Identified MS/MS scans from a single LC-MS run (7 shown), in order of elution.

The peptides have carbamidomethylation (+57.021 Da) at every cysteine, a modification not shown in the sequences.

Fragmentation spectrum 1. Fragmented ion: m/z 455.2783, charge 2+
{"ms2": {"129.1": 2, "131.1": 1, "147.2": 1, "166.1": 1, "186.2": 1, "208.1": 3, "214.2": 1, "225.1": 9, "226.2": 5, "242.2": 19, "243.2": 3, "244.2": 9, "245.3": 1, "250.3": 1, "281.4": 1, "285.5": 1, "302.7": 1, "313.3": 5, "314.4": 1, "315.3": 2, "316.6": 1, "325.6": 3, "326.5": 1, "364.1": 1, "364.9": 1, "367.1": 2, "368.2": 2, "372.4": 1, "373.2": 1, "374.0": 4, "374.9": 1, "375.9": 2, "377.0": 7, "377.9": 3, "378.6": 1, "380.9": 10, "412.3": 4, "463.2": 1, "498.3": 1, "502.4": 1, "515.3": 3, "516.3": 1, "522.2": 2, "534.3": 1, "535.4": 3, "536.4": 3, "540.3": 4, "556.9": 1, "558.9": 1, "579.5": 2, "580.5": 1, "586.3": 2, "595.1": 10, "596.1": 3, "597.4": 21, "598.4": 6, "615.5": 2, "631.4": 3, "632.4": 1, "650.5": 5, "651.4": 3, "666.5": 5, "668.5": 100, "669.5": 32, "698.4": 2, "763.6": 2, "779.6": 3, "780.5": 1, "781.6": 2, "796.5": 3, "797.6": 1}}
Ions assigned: 244.2 [y2]; 412.3 [y4]; 540.3 [y5]; 597.4 [y6]; 668.5 [y7]; 796.5 [y8]; 242.2 [b2]; 313.3 [b3]; 666.5 [b7]; 129.1 [y1-H2O]; 650.5 [y7-H2O]; 225.1 [b2-NH3]; 598.4 [y6 M+1]; 669.5 [y7 M+1]; 797.6 [y8 M+1]
Interpretation: IQAGKPAPK (prob. 99%)
Bond coverage: 6 of 8
Neutral mass: 908.542 Da
Order taken from the database: P6-A7, P8-K9

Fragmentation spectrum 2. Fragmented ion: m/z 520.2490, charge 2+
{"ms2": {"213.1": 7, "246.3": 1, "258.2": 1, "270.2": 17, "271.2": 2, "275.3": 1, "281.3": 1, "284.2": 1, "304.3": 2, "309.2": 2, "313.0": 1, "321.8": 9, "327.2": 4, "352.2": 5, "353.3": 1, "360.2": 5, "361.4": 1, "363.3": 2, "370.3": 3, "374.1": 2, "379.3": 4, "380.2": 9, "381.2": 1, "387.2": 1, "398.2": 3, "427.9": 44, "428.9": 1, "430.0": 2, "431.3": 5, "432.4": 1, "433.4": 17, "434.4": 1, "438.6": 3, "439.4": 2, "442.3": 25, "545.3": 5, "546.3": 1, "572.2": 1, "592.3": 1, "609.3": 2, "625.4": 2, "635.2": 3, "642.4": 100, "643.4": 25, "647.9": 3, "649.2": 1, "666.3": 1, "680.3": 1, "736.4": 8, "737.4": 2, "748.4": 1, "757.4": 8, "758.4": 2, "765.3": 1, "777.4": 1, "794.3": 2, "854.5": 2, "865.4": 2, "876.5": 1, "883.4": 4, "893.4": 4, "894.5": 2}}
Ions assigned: 360.2 [y3]; 431.3 [y4]; 545.3 [y5]; 642.4 [y6]; 321.8 [y6^2]; 757.4 [y7]; 379.3 [y7^2]; 854.5 [y8]; 427.9 [y8^2]; 398.2 [b5]; 625.4 [y6-NH3]; 893.4 [y9-H2O]; 380.2 [b5-H2O]; 361.4 [y3 M+1]; 381.2 [b5-H2O M+1]; 432.4 [y4 M+1]; 546.3 [y5 M+1]; 643.4 [y6 M+1]; 758.4 [y7 M+1]
Interpretation: AGGPDPNANAR (prob. 99%)
Bond coverage: 6 of 10
Neutral mass: 1038.483 Da
Order taken from the database: A1-G3, N9-R11

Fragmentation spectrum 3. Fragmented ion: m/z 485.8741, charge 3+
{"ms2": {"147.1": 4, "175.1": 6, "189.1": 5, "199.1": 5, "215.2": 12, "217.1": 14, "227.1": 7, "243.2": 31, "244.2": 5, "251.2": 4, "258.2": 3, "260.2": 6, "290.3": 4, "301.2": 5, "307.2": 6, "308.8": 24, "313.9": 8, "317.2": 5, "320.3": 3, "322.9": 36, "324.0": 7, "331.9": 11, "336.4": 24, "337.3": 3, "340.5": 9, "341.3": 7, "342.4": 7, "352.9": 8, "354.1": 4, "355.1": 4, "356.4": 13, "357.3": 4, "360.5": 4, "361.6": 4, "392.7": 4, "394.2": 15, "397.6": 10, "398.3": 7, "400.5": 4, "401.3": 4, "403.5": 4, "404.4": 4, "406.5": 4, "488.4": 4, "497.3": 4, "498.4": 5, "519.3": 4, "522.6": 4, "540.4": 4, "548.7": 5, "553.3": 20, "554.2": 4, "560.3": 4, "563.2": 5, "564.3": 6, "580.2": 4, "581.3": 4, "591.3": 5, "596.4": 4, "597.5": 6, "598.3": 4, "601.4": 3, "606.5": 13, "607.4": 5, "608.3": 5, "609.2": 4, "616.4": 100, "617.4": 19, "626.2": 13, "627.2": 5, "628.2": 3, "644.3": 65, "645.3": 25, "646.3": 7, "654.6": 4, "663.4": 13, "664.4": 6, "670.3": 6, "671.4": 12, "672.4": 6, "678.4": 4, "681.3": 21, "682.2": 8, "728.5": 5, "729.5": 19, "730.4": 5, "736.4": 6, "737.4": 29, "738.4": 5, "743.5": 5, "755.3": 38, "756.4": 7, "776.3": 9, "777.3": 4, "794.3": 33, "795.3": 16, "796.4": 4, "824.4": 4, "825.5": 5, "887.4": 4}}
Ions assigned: 147.1 [y1]; 307.2 [y2]; 394.2 [y3]; 644.3 [y5]; 322.9 [y5^2]; 606.5 [y10^2]; 626.2 [y5-H2O]; 681.3 [b6-H2O]; 794.3 [b7-H2O]; 397.6 [b7-H2O^2]; 217.1 [a2]; 645.3 [y5 M+1]; 682.2 [b6-H2O M+1]; 795.3 [b7-H2O M+1]
Interpretation: EDDTHTIYSSCK (prob. 99%)
Bond coverage: 5 of 11
Neutral mass: 1454.600 Da
Order taken from the database: E1-D2, D3-I7, Y8-S9

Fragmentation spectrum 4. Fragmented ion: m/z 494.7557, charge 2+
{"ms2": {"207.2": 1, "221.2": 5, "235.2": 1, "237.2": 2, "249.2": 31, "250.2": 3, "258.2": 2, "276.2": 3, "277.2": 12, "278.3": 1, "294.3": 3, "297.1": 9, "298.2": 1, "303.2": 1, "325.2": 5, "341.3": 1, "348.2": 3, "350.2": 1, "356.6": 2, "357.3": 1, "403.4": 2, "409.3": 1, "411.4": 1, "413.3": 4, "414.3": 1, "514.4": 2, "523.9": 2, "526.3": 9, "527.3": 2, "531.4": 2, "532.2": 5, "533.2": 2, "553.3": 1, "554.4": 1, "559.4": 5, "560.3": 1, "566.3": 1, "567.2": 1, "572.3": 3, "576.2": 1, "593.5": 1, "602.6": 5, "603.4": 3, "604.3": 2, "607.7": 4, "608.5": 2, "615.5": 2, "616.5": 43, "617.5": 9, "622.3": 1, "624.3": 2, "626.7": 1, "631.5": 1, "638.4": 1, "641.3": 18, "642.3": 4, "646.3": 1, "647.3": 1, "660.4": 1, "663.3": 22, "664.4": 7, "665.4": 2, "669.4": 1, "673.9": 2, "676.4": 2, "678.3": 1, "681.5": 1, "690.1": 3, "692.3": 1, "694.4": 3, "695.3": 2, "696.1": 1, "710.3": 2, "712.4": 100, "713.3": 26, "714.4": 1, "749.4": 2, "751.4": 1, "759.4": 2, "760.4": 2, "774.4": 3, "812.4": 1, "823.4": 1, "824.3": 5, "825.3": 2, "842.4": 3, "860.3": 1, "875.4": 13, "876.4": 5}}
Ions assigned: 276.2 [y2]; 413.3 [y3]; 526.3 [y4]; 641.3 [y5]; 712.4 [y6]; 875.4 [y7]; 277.2 [b2]; 348.2 [b3]; 842.4 [b7]; 624.3 [y5-NH3]; 694.4 [y6-H2O]; 824.3 [b7-H2O]; 249.2 [a2]; 414.3 [y3 M+1]; 527.3 [y4 M+1]; 642.3 [y5 M+1]; 825.3 [b7-H2O M+1]; 876.4 [y7 M+1]
Interpretation: LYADLHEK (prob. 90%)
Bond coverage: 7 of 7
Neutral mass: 987.497 Da
Order taken from the database: none

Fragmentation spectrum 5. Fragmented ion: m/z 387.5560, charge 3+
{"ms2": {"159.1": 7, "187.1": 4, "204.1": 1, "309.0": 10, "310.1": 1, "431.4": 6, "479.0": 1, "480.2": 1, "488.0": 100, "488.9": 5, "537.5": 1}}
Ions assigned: 431.4 [y8^2]; 488.0 [y9^2]; 187.1 [b2]; 159.1 [a2]
Interpretation: SVLSEEALGKK (prob. 90%)
Bond coverage: 2 of 10
Neutral mass: 1159.646 Da
Order taken from the database: S1-V2, S4-K11

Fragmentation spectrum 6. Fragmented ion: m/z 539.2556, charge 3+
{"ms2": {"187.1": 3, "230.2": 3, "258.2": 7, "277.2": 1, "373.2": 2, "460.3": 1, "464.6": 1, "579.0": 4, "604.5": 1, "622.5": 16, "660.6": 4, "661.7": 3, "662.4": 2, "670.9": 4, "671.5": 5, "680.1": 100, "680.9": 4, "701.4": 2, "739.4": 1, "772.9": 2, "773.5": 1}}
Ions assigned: 739.4 [y7]; 579.0 [y11^2]; 622.5 [y12^2]; 680.1 [y13^2]; 258.2 [b2]; 373.2 [b3]; 187.1 [b3^2]; 670.9 [y13-H2O^2]; 230.2 [a2]
Interpretation: AWDSTMNAGDVALHK (prob. 90%)
Bond coverage: 4 of 14
Neutral mass: 1614.745 Da
Order taken from the database: A1-W2, T5-A8, G9-K15

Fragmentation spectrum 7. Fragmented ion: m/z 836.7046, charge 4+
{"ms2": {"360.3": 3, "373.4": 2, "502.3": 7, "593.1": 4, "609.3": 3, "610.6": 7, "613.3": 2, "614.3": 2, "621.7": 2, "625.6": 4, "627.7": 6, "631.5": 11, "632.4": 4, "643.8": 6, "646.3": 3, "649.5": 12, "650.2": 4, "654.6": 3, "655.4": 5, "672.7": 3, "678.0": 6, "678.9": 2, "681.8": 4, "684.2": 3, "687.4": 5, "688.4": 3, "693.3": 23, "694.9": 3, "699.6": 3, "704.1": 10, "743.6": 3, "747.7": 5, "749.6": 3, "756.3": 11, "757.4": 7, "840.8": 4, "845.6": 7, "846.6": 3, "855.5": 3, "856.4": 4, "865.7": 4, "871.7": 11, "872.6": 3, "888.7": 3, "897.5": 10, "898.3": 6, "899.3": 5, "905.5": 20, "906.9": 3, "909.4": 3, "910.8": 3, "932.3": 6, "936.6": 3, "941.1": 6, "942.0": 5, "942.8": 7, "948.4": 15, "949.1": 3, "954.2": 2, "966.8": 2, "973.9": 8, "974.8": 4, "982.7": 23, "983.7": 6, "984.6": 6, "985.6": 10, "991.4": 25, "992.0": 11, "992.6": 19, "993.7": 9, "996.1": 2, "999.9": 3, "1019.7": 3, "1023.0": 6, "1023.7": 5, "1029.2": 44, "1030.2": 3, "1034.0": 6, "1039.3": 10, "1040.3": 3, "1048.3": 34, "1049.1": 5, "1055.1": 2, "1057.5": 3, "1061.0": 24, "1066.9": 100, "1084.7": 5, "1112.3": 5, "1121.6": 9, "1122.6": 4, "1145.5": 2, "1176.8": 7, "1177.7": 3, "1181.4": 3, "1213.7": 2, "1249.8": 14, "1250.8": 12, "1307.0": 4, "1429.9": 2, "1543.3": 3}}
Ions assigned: 373.4 [y3]; 502.3 [y4]; 631.5 [y5]; 845.6 [y7]; 1121.6 [y9]; 1249.8 [y10]; 941.1 [b18^2]; 1048.3 [b20^2]; 1176.8 [b22^2]; 871.7 [b24^3]; 948.4 [b26^3]; 1029.2 [b28^3]; 1066.9 [b29^3]; 982.7 [b19-H2O^2]; 1039.3 [b20-H2O^2]; 905.5 [b17^2 or b25^3]; 991.4 [b19^2 or b27^3]; 632.4 [y5 M+1]; 846.6 [y7 M+1]; 1122.6 [y9 M+1]; 1250.8 [y10 M+1]
Interpretation: RIDAVVISTQHSDSVSNATIKEFITEELIK (prob. 90%)
Bond coverage: 11 of 29
Neutral mass: 3342.789 Da
Order taken from the database: R1-A18, T19-I20

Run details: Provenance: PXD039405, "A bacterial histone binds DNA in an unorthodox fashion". Conditions of this sample: organism: Bdellovibrio bacteriovorus; material: cells; extract: sucrose gradient top fraction (soluble cytosolic proteins); method: LTQ Orbitrap Velos, CID, 120 min stepped gradient. Proteins were digested with trypsin. Frag. method: CID. Fragment tolerance: 0.5 m/z.